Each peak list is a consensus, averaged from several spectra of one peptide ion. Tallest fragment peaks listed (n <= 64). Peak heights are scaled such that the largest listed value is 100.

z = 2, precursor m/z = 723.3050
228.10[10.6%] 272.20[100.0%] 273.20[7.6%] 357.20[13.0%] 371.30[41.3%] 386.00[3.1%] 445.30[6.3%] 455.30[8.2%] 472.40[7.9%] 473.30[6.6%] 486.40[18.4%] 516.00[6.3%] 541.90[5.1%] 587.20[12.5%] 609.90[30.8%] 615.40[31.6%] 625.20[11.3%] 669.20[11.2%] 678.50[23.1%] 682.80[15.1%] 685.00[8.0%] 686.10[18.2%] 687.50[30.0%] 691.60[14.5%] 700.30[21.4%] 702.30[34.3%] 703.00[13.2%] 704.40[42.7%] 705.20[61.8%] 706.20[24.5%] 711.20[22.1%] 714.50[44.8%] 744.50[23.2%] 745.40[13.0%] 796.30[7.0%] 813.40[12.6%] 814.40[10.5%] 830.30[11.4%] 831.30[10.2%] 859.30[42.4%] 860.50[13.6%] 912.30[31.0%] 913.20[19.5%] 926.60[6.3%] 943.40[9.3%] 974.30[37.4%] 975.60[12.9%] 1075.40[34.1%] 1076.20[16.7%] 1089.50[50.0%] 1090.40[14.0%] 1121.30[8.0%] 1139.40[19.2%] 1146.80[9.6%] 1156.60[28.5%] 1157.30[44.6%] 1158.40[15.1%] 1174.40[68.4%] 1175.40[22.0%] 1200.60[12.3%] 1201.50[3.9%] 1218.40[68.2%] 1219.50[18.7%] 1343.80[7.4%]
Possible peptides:
1. LNEDDDEEDVPR	99%
PTMs: none | Intensity explained: 57% | Backbone bonds with an ion: 9 of 11 | From protein: Putative ATP-dependent RNA helicase ucp12 (ucp12, O94536) | Residues: 774-785
Ions assigned: {"y2": 272.20, "y3": 371.30, "y4": 486.40, "y5": 615.40, "y6": 744.50, "y7": 859.30, "y8": 974.30, "y9": 1089.50, "y10": 1218.40, "y10++": 609.90, "b2": 228.10, "b3": 357.20, "b4": 472.40, "b5": 587.20, "b6": 702.30, "b9": 1075.40, "b10": 1174.40, "b4-NH3": 455.30, "b7-H2O": 813.40, "b8-NH3": 943.40, "b10-H2O": 1156.60, "precursor-H2O++": 714.50, "y6 M+1": 745.40, "y9 M+1": 1090.40, "b10 M+1": 1175.40, "y10 M+1": 1219.50}

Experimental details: The sample derives from Schizosaccharomyces pombe. Peptides were fragmented with CID. Low-resolution MS/MS; allow 0.5 m/z on fragment masses.